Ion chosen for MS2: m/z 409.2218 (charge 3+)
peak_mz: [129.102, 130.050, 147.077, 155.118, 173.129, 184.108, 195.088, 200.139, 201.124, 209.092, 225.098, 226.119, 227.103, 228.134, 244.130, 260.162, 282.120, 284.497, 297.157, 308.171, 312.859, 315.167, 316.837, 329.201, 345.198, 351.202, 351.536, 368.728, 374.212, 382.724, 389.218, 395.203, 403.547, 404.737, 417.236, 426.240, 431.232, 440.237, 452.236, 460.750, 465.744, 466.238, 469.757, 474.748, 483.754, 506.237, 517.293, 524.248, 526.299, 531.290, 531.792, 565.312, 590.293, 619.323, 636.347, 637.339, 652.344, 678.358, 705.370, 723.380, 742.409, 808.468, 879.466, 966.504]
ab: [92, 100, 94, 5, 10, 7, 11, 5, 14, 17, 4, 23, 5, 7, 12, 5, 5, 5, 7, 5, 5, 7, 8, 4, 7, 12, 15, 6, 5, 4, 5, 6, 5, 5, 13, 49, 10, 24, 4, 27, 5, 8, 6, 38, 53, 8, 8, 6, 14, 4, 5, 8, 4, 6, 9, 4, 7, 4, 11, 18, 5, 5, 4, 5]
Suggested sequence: DKAKEIGHSIQ, 99%
Modifications: none
Elemental formula: C52H88N16O18
Calculated monoisotopic mass: 1224.6463 Da
Precursor mass error: -2.2 ppm
Bonds covered: 6 of 10
Organism: Trichoplusia ni
Neutral mass: 1224.644 Da
Order taken from the database: D1-K2, K4-G7
Assigned peaks:
- y1-NH3, 130.050
- y1, 147.077
- internal-SI-CO, 173.129
- internal-GH, 195.088
- internal-KA, 200.139
- internal-SI, 201.124
- internal-HS, 225.098
- b2-H2O, 226.119
- b2-NH3, 227.103
- b2, 244.130
- y2, 260.162
- internal-GHS, 282.120
- b3-H2O, 297.157
- internal-IGH, 308.171
- b3, 315.167
- internal-IGHS, 395.203
- precursor-NH3^3+, 403.547
- b4-NH3, 426.240
- b8-H2O^2+, 431.232
- b8^2+, 440.237
- y4-H2O, 466.238
- b9-H2O^2+, 474.748
- b9^2+, 483.754
- y5-NH3, 524.248
- b10-H2O^2+, 531.290
- b10-H2O^2+ isotope, 531.792
- y6-H2O, 636.347
- y6-NH3, 637.339
- b7, 742.409
- b8, 879.466
- b9, 966.504

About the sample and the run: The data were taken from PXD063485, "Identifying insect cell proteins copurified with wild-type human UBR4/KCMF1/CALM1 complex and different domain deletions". Sample: Trichoplusia ni. Sample conditions: strain: High Five cells; material: purified recombinant human UBR4/KCMF1/CALM1 complex with copurified insect proteins; extract: HisTrap affinity and size-exclusion purification. Proteins were cut into peptides with Asp-N. Fragment spectra were generated by HCD and measured on Orbitrap Exploris 480.